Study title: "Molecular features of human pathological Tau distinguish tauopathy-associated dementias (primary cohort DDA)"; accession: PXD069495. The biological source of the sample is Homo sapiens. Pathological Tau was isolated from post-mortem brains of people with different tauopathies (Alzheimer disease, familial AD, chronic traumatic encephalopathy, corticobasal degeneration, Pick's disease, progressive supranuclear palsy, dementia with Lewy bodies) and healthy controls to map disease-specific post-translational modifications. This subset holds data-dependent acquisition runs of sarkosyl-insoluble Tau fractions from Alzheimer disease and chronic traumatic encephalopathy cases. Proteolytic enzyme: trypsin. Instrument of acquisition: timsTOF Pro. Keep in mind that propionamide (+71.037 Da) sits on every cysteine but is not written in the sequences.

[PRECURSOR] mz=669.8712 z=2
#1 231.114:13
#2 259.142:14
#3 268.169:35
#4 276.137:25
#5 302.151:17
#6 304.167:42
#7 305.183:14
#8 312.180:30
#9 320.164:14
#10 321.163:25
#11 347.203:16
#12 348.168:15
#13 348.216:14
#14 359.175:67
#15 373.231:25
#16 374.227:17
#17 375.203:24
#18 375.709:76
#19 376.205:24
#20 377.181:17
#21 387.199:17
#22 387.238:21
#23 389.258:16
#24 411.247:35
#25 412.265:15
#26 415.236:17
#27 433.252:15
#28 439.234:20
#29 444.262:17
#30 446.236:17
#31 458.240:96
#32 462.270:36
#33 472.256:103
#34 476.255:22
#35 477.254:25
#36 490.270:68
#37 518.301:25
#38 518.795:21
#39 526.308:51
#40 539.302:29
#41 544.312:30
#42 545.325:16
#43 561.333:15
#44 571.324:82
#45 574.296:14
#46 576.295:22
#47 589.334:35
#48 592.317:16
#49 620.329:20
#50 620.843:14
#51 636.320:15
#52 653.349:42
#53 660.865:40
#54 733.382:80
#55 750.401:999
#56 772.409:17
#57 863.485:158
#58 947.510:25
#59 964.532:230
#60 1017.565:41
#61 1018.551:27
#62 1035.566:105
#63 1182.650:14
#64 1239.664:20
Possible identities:
#1 VGFATLPNQVHR [0.99]
Elemental formula: C60H95N19O16
Calculated mass: 1337.7204 Da
Precursor mass error: +5.5 ppm
Intensity explained: 72%
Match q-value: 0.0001
Measured neutral mass: 1337.728 Da
Cleavage: one end was not made by the enzyme
Stretches of unproven order: H11-R12
Interpreted peaks:
312.180 y2
411.247 y3
539.302 y4
653.349 y5
750.401 y6
375.709 y6²⁺
863.485 y7
964.532 y8
1035.566 y9
1182.650 y10
1239.664 y11
620.329 y11²⁺
304.167 b3
375.203 b4
476.255 b5
589.334 b6
636.320 y5-NH3
733.382 y6-NH3
947.510 y8-NH3
1017.565 y9-H2O
1018.551 y9-NH3
458.240 b5-H2O
571.324 b6-H2O
574.296 b11-NH3²⁺
660.865 p-H2O²⁺
276.137 GFA internal
377.181 GFAT internal